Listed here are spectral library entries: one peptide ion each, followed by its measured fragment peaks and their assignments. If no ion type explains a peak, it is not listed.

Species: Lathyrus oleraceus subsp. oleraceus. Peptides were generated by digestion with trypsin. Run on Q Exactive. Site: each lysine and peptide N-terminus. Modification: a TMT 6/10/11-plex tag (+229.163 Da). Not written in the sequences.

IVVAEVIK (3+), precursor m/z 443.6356
173.09 2 AE-CO internal
201.09 6 AE internal
230.17 43 cleaved tag
315.26 22 a1
343.25 52 b1
359.25 3 y1-NH3
376.28 100 y1
414.33 9 a2
489.36 70 y2
513.40 9 a3
541.39 78 b3
584.43 5 a4
588.43 13 y3
612.43 61 b4
699.46 3 y4-H2O
713.48 12 a5
717.47 3 y4
741.47 55 b5
840.54 1 b6
Assignment confidence: 99%

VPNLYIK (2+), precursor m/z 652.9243
136.08 4 imm(Y)
230.17 100 cleaved tag
301.24 31 a1
325.19 11 PNL internal
329.24 22 b1
376.28 19 y1
488.25 5 PNLY internal
489.36 10 y2
540.33 4 b3
765.51 4 y4
816.48 3 b5
879.55 3 y5
976.60 20 y6
Assignment confidence: 98%